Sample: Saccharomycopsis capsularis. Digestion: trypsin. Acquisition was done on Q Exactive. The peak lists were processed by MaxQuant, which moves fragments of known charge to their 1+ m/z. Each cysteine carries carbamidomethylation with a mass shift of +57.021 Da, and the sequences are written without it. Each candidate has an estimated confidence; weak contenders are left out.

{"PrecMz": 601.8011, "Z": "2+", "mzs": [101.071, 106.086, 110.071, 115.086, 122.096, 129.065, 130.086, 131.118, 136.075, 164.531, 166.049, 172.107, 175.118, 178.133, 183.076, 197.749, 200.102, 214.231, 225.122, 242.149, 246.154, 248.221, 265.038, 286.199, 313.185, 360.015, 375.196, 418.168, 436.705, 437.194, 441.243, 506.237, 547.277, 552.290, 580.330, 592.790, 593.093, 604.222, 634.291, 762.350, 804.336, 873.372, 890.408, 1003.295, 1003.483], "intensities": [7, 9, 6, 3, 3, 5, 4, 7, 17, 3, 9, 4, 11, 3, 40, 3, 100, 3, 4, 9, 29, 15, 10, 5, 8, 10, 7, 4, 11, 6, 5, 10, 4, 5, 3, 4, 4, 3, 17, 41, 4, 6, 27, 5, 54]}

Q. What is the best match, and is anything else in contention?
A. AQLQQQMEAR
Assignment confidence: 0.99

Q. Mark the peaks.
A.
200.102 → b2
1003.483 → y8
762.350 → y6
183.076 → b2-NH3
246.154 → y2
890.408 → y7
634.291 → y5
436.705 → y7-H2O++
175.118 → y1
506.237 → y4
242.149 → internal QL
313.185 → b3
375.196 → y3
101.071 → immonium Q
437.194 → y7-NH3++
441.243 → b4
172.107 → a2
592.790 → precursor-H2O++

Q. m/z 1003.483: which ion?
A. Assignment for m/z 1003.483: y8, i.e. the last 8 residues (LQQQMEAR), charge 1+.